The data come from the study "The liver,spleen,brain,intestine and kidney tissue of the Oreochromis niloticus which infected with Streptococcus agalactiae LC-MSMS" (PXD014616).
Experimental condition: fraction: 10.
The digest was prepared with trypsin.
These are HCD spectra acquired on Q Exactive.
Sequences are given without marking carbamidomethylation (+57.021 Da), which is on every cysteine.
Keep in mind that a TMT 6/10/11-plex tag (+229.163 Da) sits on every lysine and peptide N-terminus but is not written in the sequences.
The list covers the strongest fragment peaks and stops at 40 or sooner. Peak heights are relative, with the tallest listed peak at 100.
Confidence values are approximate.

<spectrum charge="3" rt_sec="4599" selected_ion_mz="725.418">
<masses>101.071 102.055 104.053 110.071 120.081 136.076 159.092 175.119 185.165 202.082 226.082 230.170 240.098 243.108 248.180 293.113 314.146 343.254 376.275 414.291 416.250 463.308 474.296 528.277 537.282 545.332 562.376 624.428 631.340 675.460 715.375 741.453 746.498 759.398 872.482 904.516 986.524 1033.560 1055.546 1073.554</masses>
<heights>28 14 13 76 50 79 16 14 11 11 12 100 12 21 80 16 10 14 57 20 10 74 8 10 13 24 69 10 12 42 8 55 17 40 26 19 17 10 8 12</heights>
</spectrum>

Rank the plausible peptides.
1) WTNQLNSLNQAIVSK: 0.99

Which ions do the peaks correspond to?
imm. Q 101.071
imm. W 159.092
tag ion 230.170
int(NQA) 314.146
y1+ 376.275
b1+ 416.250
y2+ 463.308
y3+ 562.376
b3+ 631.340
y4+ 675.460
y5+ 746.498
b4+ 759.398
b5+ 872.482
b6+ 986.524
b7-H2O+ 1055.546
b7+ 1073.554

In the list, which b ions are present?
b1, b3, b4, b5, b6 and b7.

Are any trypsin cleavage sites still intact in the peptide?
Zero.

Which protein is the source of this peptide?
COP9 signalosome complex subunit 2 (COPS2, I3K6N0), residues 422 to 436.

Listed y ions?
y1, y2, y3, y4 and y5.